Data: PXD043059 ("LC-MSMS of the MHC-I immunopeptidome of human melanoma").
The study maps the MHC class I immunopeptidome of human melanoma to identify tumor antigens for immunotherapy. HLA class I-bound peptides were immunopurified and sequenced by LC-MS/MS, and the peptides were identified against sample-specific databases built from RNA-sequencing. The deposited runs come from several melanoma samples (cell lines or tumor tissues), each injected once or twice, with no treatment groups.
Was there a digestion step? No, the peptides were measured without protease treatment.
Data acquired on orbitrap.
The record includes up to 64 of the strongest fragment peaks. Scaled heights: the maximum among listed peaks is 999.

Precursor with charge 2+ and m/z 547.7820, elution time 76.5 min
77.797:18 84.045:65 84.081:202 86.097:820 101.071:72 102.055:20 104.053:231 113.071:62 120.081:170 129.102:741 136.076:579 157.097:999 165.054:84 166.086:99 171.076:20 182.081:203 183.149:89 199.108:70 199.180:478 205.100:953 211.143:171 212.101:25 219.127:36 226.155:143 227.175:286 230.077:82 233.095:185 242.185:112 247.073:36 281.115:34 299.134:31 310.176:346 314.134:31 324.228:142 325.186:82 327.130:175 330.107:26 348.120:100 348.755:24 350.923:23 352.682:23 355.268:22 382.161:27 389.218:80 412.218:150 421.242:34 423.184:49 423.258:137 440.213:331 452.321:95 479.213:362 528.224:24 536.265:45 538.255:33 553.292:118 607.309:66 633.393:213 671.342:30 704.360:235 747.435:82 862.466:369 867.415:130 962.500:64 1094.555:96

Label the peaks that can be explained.
- immonium K-NH3, 84.081
- immonium L/I, 86.097
- immonium M, 104.053
- immonium Y, 136.076
- y1, 182.081
- a2, 205.100
- b2, 233.095
- y2, 310.176
- PLL internal, 324.228
- NPL internal, 325.186
- DNP internal, 327.130
- b3-H2O, 330.107
- b3, 348.120
- LLK internal, 355.268
- y3, 423.258
- DNPL internal, 440.213
- PLLK internal, 452.321
- y5, 633.393
- y6, 747.435
- y7, 862.466
- precursor, 1094.555

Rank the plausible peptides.
TMDNPLLKY
Certainty: very strong

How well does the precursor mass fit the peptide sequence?
Calculated m/z: 547.7812; error: +1.5 ppm.

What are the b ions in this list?
b2 and b3.

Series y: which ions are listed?
y1, y2, y3, y5, y6 and y7.

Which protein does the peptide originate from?
Beta-soluble NSF attachment protein (NAPB, Q9H115), residues 192 to 200.